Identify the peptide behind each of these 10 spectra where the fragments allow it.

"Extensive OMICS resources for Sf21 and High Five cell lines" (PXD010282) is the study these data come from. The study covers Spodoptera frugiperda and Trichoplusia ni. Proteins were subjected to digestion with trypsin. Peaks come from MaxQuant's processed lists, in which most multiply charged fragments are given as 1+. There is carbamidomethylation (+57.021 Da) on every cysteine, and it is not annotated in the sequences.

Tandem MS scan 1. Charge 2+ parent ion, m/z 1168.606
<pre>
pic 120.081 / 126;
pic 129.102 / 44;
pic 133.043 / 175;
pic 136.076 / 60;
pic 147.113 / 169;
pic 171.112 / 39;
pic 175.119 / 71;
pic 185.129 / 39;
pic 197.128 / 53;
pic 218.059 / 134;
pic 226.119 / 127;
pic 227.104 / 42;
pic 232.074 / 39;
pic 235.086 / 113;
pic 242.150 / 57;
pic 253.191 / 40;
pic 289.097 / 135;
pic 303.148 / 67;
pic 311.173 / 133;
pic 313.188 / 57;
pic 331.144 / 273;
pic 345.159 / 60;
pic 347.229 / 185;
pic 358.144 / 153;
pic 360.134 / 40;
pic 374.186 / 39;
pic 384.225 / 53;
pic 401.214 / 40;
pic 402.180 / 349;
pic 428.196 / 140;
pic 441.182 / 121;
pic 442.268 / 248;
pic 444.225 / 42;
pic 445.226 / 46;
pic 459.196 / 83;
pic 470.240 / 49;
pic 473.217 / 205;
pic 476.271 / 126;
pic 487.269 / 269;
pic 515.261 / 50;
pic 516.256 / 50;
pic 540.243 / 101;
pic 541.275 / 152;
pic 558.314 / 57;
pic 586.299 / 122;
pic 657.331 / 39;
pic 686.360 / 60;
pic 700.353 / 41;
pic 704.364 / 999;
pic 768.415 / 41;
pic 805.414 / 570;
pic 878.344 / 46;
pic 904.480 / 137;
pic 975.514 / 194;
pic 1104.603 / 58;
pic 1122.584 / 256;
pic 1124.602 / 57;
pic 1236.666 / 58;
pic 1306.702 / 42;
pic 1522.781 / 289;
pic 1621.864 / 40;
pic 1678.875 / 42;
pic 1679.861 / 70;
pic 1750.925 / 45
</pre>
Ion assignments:
- 704.364: y6
- 805.414: y7
- 402.180: b4
- 1522.781: y14
- 331.144: internal CGL
- 487.269: a5
- 1122.584: y10
- 975.514: y9
- 347.229: y3
- 133.043: immonium C(cam)
- 147.113: y1
- 358.144: internal PME
- 904.480: y8
- 289.097: internal ACG
- 218.059: internal CG
- 476.271: y4
- 120.081: immonium F
- 586.299: b6
- 345.159: b3
- 686.360: y6-18
- 313.188: internal GLAA
- 242.150: internal GLA
- 515.261: b5
- 129.102: y1-18
- 1678.875: y16
- 1306.702: y12
- 1621.864: y15
- 185.129: b2
- 232.074: internal AC
- 657.331: b7
- 171.112: internal GL
- 374.186: a4
Best match: LACGLAAGVSEAIFAVTPMETVK with an M+1 precursor
Confidence: 0.99
Alternatives: none
Matched intensity: 68% | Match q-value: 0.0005 | Source protein: Citrate transport protein (LOC118274561, A0A2H1V868)

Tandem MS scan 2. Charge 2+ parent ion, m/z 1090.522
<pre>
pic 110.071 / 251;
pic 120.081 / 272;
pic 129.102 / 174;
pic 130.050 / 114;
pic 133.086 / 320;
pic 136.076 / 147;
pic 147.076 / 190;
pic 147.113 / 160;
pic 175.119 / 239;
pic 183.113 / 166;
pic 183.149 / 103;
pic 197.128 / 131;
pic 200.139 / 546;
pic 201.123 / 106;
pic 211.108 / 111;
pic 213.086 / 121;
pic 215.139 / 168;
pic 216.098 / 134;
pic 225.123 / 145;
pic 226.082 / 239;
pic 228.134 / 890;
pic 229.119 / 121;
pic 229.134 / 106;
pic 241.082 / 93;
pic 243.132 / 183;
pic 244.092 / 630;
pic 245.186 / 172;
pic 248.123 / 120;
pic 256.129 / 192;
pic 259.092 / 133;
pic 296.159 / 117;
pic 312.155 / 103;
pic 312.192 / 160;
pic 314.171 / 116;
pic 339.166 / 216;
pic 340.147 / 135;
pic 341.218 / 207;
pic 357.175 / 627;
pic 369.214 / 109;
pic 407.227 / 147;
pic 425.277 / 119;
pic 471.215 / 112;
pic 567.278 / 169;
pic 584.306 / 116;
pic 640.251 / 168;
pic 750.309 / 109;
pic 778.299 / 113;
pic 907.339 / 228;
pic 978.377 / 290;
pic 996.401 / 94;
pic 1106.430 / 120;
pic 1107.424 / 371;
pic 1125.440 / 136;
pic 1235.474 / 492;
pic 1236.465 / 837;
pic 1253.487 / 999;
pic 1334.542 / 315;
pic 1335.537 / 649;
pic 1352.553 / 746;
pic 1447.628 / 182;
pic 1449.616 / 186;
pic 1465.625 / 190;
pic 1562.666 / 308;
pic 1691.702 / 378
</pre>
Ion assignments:
- 1253.487: b11
- 228.134: internal LN
- 1236.465: b11-17
- 1352.553: b12
- 1335.537: b12-17
- 244.092: internal NE
- 357.175: internal LNE
- 200.139: internal LN-28
- 1235.474: b11-18
- 1691.702: b15-17
- 1107.424: b10-17
- 1334.542: b12-18
- 1562.666: b14-17
- 978.377: b9-17
- 110.071: immonium H
- 226.082: internal NE-18
- 907.339: b8-17
- 339.166: internal LNE-18
- 341.218: y3-18
- 1465.625: b13
- 243.132: internal EL
- 1447.628: b13-18
- 245.186: y2
- 640.251: b6-18
- 215.139: internal EL-28
- 225.123: internal EL-18
- 216.098: internal NE-28
- 259.092: internal EE
- 229.119: internal EV
- 1106.430: b10-18
- 778.299: b7-17
- 211.108: internal EV-18
- 201.123: internal EV-28
- 241.082: internal EE-18
Best match: QGEEVDHEAEEVLNELNLL
Confidence: 0.60
Alternatives: none

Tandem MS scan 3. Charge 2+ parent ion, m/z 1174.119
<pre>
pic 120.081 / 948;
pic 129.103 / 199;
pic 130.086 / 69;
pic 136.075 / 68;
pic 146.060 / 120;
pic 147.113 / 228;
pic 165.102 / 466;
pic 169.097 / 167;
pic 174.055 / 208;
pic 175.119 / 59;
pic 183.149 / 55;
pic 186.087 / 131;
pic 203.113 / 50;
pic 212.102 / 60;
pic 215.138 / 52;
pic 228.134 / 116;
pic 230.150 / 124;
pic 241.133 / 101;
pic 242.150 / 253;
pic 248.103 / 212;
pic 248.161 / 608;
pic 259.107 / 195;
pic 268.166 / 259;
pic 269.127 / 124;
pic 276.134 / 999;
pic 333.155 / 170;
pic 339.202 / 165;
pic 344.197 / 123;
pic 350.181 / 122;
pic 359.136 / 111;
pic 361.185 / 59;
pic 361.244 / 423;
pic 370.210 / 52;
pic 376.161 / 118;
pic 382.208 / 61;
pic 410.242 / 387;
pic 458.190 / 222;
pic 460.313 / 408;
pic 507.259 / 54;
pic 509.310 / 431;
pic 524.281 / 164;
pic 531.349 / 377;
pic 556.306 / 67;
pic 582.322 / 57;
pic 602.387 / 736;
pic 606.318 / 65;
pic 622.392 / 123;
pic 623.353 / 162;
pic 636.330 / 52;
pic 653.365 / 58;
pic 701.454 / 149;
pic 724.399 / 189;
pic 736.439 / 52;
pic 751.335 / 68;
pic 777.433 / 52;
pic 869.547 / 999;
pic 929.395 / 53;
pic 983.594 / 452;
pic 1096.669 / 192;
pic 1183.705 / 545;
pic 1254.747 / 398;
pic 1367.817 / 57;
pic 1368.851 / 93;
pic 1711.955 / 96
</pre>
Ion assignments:
- 276.134: b2
- 869.547: y9
- 120.081: immonium F
- 602.387: y6
- 248.161: y2
- 1183.705: y12
- 983.594: y10
- 509.310: internal PAVAAV
- 361.244: y3
- 460.313: y4
- 1254.747: y13
- 410.242: internal PAVAA
- 531.349: y5
- 268.166: internal PAV
- 242.150: internal AVA
- 147.113: y1
- 458.190: internal LDDN
- 248.103: internal GW[Trp->Kynurenin]
- 129.103: y1-18
- 259.107: b2-17
- 1096.669: y11
- 333.155: b3
- 169.097: internal PA
- 339.202: internal PAVA
- 701.454: y7
- 186.087: internal QG
- 230.150: y2-18
- 376.161: internal QGW[Trp->Kynurenin]
- 228.134: internal NL
- 130.086: y1-17
- 751.335: b6
- 382.208: internal NPAV
- 212.102: internal NP
- 361.185: internal GW[Trp->Kynurenin]L
- 1367.817: y14
- 215.138: internal IT
Best match: FQGW[Trp->Kynurenin]LDDNLASLNPAVAAVITK
Confidence: 0.85
Alternatives: none
Matched intensity: 79% | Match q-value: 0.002

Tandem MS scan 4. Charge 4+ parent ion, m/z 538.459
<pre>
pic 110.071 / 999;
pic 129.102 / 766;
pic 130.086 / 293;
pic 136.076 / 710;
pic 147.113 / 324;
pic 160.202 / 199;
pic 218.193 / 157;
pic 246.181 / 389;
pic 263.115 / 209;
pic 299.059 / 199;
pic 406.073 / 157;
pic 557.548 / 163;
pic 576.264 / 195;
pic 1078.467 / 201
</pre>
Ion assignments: none
Best match: no reliable match

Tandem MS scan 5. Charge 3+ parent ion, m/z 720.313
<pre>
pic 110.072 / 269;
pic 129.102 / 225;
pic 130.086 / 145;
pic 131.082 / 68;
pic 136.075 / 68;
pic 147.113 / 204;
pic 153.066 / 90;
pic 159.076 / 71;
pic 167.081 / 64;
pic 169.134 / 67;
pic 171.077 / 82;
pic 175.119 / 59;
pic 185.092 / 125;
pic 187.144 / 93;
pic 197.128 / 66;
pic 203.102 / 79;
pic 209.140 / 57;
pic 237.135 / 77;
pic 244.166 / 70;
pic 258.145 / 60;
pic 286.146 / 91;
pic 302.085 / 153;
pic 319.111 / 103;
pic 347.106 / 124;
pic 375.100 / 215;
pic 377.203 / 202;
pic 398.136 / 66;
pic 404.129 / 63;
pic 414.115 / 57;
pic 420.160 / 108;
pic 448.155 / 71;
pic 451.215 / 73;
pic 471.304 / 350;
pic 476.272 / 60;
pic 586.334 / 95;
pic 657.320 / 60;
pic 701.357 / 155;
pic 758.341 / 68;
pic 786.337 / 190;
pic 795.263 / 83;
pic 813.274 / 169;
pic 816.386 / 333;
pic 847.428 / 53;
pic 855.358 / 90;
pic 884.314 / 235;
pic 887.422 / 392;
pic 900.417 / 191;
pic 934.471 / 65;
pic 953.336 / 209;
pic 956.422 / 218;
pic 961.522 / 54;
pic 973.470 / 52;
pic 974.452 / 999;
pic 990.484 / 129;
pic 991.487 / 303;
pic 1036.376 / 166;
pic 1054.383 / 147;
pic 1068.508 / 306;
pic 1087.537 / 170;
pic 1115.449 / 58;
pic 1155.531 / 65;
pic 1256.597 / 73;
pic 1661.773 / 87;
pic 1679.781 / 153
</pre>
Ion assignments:
- 974.452: y9
- 887.422: y8
- 471.304: y4
- 816.386: y7
- 884.314: b8
- 129.102: y1-18
- 953.336: b9-18
- 147.113: y1
- 786.337: b8-98
- 1087.537: y10
- 813.274: b7
- 701.357: y6
- 1054.383: b10-18
- 130.086: y1-17
- 586.334: y5
- 795.263: b7-18
- 159.076: internal AS
- 244.166: y2
- 131.082: internal AS-28
- 398.136: b7-18(2+)
Best match: RES[Phospho]ESSGASTLSADDDARPK
Confidence: 0.45
Alternatives: RESES[Phospho]SGASTLSADDDARPK 0.40; RESESS[Phospho]GASTLSADDDARPK 0.10
Too few site-determining ions to place the modification firmly.

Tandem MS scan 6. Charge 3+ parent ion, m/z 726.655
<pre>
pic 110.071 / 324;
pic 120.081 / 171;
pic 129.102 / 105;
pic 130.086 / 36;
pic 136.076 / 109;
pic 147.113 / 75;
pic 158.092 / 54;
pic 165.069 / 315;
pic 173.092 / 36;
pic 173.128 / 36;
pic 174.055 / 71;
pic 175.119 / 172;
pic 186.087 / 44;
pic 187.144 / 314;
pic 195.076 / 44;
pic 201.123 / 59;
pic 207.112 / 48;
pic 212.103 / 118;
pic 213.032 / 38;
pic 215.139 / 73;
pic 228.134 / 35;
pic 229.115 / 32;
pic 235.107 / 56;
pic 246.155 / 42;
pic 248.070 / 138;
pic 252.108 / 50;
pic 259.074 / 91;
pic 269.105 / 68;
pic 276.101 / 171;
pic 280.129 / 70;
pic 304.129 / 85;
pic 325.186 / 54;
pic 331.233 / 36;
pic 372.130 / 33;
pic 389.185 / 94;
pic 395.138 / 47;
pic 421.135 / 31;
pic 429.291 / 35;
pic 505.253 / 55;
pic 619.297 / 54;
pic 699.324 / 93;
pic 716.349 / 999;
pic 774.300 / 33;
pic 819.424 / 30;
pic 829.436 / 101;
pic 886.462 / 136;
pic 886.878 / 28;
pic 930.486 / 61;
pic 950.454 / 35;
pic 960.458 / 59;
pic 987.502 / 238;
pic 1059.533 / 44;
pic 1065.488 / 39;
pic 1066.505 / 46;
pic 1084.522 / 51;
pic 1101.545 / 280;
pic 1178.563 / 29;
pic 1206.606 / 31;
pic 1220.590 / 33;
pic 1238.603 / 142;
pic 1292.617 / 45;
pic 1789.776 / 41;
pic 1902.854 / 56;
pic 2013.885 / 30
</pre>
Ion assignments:
- 716.349: y6
- 110.071: immonium H
- 187.144: internal TI-28
- 1101.545: y10
- 987.502: y9
- 175.119: y1
- 276.101: b2
- 1238.603: y11
- 212.103: b2-64
- 829.436: y7
- 389.185: b3
- 699.324: y6-17
- 259.074: b2-17
- 215.139: internal TI
- 269.105: internal MH
- 930.486: y8
- 1902.854: y16
- 505.253: y4
- 619.297: y5
- 325.186: b3-64
- 158.092: y1-17
- 1084.522: y10-17
- 252.108: internal HN
- 246.155: y2
- 1789.776: y15
- 1220.590: y11-18
- 372.130: internal PNC
- 421.135: internal W[Dioxidation]SD
- 2013.885: y17-17
- 886.878: y15-17(2+)
Best match: M[Oxidation]QLW[Dioxidation]SDMHNGTIPNCVAR
Confidence: 0.85
Alternatives: none
Matched intensity: 64% | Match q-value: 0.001

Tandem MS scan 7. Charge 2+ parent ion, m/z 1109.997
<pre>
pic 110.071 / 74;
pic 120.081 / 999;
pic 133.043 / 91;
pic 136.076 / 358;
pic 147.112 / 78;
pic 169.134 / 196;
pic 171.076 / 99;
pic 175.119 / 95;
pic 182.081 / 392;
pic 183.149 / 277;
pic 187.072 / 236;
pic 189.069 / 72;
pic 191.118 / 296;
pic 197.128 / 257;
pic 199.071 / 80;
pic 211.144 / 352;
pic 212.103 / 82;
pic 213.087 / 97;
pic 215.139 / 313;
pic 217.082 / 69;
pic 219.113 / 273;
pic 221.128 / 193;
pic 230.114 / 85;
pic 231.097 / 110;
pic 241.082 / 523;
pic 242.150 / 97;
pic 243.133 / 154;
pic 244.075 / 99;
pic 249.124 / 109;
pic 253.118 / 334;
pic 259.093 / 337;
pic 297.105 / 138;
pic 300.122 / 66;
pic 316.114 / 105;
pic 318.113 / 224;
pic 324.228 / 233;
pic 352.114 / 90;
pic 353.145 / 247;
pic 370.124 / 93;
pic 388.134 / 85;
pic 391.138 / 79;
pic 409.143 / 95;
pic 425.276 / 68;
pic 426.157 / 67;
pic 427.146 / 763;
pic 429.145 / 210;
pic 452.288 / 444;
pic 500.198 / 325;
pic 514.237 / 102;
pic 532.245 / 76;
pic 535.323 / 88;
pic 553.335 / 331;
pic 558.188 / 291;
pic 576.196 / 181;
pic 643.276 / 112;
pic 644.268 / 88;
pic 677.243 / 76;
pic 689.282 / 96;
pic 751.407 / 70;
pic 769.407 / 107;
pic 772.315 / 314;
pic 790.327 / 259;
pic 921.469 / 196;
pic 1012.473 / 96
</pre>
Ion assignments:
- 120.081: immonium F
- 427.146: b4-18
- 241.082: b2-18
- 452.288: internal PLLQ
- 182.081: y1
- 136.076: immonium Y
- 211.144: internal PL
- 259.093: b2
- 253.118: y2
- 553.335: internal PLLQT
- 772.315: b7-18
- 215.139: internal LT
- 191.118: internal FA-28
- 558.188: b5-18
- 183.149: internal PL-28
- 219.113: internal FA
- 790.327: b7
- 197.128: internal LT-18
- 187.072: internal EG
- 324.228: internal PLL
- 318.113: internal EGM
- 221.128: internal TF-28
- 576.196: b5
- 231.097: a2
- 249.124: internal TF
- 316.114: internal EEG
- 242.150: internal LQ
- 689.282: b6
- 370.124: b3-18
- 133.043: immonium C(cam)
- 388.134: b3
- 230.114: internal QT
- 212.103: internal QT-18
- 199.071: internal SE-18
- 189.069: internal GM
- 217.082: internal SE
- 425.276: internal LTPL
Best match: EEEGMLTPLLQTSECTFAY
Confidence: 0.90
Alternatives: none
Matched intensity: 75% | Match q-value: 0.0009

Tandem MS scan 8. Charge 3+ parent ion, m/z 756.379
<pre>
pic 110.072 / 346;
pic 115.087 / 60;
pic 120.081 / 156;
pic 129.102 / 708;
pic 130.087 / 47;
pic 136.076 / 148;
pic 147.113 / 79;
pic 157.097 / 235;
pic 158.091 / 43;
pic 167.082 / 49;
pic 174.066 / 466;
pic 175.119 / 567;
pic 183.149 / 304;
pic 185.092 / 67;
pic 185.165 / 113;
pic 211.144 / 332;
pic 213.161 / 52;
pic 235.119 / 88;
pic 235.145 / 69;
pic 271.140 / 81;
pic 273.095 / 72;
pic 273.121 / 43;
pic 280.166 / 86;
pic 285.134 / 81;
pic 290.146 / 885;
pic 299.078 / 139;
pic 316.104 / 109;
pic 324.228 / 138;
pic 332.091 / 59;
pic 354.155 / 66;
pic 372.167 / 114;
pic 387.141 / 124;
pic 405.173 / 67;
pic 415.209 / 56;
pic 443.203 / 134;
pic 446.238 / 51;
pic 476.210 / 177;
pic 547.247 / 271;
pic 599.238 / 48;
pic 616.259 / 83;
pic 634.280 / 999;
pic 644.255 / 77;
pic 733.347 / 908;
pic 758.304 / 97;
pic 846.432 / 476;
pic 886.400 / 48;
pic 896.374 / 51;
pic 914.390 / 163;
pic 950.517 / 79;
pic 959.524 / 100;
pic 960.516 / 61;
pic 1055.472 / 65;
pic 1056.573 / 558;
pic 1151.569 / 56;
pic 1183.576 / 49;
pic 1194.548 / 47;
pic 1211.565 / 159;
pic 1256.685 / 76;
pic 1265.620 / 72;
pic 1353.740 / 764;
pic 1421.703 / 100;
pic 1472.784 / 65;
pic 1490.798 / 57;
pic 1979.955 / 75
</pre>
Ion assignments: none
Best match: not identified

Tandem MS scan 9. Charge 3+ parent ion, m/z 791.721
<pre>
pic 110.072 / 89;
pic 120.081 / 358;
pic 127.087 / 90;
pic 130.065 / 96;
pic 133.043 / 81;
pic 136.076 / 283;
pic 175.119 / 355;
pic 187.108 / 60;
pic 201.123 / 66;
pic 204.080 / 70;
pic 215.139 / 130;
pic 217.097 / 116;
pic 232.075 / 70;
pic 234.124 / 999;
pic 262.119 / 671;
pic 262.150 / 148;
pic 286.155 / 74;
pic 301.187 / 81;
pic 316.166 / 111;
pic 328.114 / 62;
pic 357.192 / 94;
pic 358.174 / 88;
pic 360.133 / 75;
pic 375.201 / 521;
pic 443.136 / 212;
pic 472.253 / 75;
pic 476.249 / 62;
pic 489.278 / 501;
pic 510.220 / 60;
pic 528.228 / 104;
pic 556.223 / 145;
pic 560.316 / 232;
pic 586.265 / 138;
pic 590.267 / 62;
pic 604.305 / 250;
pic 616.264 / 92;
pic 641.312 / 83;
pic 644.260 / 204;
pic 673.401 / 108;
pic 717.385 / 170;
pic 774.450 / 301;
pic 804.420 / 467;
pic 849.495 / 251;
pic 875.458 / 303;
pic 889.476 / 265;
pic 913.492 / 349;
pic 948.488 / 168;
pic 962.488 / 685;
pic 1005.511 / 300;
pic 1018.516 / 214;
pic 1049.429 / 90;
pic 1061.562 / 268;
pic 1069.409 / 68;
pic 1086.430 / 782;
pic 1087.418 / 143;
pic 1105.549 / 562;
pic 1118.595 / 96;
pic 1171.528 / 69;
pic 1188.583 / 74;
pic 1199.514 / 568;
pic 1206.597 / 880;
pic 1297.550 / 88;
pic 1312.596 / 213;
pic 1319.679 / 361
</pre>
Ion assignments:
- 1086.430: b9
- 962.488: y9
- 1199.514: b10
- 489.278: y4
- 804.420: y7
- 120.081: immonium F
- 175.119: y1
- 875.458: y8
- 1061.562: y10
- 604.305: y5
- 1312.596: b11
- 644.260: b5
- 717.385: y6
- 616.264: a5
- 110.072: immonium H
- 133.043: a1
- 472.253: y4-17
- 360.133: b3
- 204.080: a2
- 232.075: b2
- 1069.409: b9-17
Best match: CAQFHPTEDLLVSASLDQSVR
Confidence: 0.99
Alternatives: none
Matched intensity: 39% | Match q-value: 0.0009

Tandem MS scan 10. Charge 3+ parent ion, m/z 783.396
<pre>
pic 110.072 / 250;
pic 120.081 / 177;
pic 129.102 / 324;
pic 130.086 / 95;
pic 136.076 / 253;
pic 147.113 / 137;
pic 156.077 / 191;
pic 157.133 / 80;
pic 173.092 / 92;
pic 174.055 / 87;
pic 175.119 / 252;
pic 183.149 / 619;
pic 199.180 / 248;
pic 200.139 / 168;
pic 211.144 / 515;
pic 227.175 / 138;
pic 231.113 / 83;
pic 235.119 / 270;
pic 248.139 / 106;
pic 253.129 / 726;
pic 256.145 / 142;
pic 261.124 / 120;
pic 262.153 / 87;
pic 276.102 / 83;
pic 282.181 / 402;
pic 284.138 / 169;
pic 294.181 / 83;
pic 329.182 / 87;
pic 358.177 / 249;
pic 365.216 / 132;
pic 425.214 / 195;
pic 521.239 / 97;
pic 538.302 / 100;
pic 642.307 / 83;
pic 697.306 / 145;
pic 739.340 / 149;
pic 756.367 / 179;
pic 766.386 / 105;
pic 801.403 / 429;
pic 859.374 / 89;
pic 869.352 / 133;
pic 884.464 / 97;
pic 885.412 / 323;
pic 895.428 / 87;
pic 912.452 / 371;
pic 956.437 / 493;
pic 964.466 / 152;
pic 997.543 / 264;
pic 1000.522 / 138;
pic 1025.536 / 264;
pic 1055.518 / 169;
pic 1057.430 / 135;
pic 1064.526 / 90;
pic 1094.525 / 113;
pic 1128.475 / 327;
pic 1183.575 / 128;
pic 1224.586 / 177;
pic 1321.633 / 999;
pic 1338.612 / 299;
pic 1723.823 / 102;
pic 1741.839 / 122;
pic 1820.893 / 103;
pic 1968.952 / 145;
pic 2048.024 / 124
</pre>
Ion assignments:
- 1321.633: y11
- 801.403: y7
- 282.181: internal ALP
- 912.452: b8
- 997.543: a9
- 1025.536: b9
- 136.076: immonium Y
- 175.119: y1
- 358.177: internal PPY
- 1224.586: y10
- 964.466: y8
- 521.239: internal PPYY
- 884.464: a8
- 895.428: b8-17
Best match: QREEAINALPPYYPALQGCR with an M+2 precursor
Confidence: 0.90
Alternatives: none
Matched intensity: 31% | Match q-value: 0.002